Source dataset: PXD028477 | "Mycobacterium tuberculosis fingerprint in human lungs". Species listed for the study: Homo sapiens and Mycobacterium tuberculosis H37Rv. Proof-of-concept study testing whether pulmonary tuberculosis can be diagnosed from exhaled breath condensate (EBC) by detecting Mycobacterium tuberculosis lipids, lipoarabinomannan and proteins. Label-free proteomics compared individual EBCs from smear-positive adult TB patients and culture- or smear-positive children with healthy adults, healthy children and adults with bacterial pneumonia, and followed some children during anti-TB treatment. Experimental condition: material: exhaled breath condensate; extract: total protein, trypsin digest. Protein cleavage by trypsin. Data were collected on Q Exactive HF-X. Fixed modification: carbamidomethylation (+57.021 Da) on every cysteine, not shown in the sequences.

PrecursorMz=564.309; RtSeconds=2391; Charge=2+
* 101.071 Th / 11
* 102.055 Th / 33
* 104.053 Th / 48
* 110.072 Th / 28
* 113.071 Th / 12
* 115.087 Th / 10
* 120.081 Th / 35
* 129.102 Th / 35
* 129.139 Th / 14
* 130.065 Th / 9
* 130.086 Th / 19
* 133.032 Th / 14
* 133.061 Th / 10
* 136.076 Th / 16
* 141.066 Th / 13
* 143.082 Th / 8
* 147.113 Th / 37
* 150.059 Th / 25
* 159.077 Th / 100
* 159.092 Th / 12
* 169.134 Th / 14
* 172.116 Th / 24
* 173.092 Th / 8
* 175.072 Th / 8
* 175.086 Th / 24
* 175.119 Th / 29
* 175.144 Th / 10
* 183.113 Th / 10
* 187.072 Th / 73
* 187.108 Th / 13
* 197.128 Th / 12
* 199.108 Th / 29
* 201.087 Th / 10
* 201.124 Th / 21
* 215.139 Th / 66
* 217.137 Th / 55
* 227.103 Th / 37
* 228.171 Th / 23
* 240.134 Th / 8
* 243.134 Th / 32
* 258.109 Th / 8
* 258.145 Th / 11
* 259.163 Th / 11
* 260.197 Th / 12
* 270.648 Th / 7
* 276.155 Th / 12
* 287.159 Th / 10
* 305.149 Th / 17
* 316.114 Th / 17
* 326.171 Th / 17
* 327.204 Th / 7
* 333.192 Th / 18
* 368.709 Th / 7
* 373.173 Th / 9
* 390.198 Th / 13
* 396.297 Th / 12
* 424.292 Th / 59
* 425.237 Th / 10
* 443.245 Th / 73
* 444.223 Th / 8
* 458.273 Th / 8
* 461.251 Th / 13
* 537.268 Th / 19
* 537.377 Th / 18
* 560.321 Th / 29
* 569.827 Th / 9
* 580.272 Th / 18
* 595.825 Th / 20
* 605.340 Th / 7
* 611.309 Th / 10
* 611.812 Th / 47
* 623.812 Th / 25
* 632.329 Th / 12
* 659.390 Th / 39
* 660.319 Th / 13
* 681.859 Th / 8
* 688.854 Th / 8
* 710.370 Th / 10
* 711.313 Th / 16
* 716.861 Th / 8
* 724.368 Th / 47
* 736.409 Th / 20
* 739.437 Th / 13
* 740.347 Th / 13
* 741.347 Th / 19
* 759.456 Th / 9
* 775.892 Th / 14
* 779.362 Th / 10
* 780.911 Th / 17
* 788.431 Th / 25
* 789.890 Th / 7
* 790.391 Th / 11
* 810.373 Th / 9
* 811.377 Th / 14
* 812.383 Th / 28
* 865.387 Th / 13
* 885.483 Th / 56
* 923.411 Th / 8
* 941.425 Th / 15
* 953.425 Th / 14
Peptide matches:
  IEPEVVQWK: 0.99
PTMs: none; Theoretical neutral mass: 1126.6023 Da; Bond coverage: 7 of 8; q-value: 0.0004; Source protein: Protein LppM (lppM, O53505); Location: 155-163; Species: Mycobacterium tuberculosis; Measured neutral mass: 1126.603 Da
Fragment matches:
147.113  y1
333.192  y2
461.251  y3
560.321  y4
659.390  y5
788.431  y6
885.483  y7
443.245  y7++
243.134  b2
129.102  y1-H2O
130.086  y1-NH3
444.223  y3-NH3
215.139  a2
326.171  internal PEV
327.204  internal VVQ
425.237  internal PEVV
101.071  immonium Q
102.055  immonium E
159.092  immonium W